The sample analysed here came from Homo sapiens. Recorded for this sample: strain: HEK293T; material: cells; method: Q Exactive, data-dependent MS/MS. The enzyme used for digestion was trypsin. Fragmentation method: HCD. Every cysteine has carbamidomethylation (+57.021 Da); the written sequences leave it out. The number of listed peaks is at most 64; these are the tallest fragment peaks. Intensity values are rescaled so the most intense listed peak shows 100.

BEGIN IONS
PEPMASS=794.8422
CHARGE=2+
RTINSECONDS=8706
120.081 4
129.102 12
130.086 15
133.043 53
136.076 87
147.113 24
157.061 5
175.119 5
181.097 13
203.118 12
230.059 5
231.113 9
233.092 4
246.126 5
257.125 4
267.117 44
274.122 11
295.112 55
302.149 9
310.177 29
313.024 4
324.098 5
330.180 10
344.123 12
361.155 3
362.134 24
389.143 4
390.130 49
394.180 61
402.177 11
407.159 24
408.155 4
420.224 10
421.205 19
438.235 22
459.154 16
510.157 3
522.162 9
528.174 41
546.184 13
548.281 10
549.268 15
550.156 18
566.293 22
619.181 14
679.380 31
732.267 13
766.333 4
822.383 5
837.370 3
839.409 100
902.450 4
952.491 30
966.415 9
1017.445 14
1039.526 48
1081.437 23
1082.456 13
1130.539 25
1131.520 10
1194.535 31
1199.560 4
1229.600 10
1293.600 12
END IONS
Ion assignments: 147.113 [y1 +K]; 310.177 [y2 +Y]; 438.235 [y3 +Q]; 566.293 [y4 +Q]; 679.380 [y5 +L]; 839.409 [y6 +C]; 952.491 [y7 +I]; 1039.526 [y8 +S]; 1199.560 [y9 +C]; 390.130 [b3 +(pyro)-QDY]; 550.156 [b4 +C]; 129.102 [y1-H2O]; 130.086 [y1-NH3]; 420.224 [y3-H2O]; 421.205 [y3-NH3]; 548.281 [y4-H2O]; 549.268 [y4-NH3]; 822.383 [y6-NH3]; 619.181 [b5-H2O]; 732.267 [b6-H2O]; 362.134 [a3]; 522.162 [a4]; 246.126 [internal-IC-CO]; 257.125 [internal-QQ]; 274.122 [internal-IC]; 361.155 [internal-CSI]; 133.043 [imm. C(cam)]; 136.076 [imm. Y]
Interpretation: (pyro)-QDYCSICLQQYK (confident)
Monoisotopic mass: 1587.6698 Da
Matched intensity: 56%
From protein: Vacuolar protein sorting-associated protein 8 homolog (VPS8, Q8N3P4)
Protein positions: 1255-1266
Observed mass: 1587.670 Da